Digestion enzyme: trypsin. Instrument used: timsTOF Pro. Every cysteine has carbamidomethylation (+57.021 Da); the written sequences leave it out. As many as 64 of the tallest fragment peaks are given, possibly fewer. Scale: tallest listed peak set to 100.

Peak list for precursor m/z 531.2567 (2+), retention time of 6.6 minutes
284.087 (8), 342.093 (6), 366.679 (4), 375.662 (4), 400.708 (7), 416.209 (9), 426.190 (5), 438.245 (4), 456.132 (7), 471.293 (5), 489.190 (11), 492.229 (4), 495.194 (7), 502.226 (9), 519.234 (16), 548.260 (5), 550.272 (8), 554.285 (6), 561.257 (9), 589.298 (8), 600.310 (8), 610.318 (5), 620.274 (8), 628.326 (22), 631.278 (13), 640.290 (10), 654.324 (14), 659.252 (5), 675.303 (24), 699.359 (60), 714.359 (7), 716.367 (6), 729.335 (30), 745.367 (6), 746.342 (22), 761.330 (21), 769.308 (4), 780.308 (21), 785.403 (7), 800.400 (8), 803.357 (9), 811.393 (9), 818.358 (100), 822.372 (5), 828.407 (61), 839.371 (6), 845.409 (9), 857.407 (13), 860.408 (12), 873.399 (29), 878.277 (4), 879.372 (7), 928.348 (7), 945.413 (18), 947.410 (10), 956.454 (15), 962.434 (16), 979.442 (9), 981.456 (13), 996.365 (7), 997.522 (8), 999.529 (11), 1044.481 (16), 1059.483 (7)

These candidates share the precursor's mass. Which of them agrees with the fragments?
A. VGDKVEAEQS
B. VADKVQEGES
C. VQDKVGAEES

A: VGDKVEAEQS. Count of matched b and y ions: 5 for A, 2 for B and 2 for C.

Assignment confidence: 99%
Marked peaks: b6-18 (610.318), b6 (628.326), b7 (699.359), b8 (828.407), y9-17 (945.413), b9 (956.454), y9 (962.434)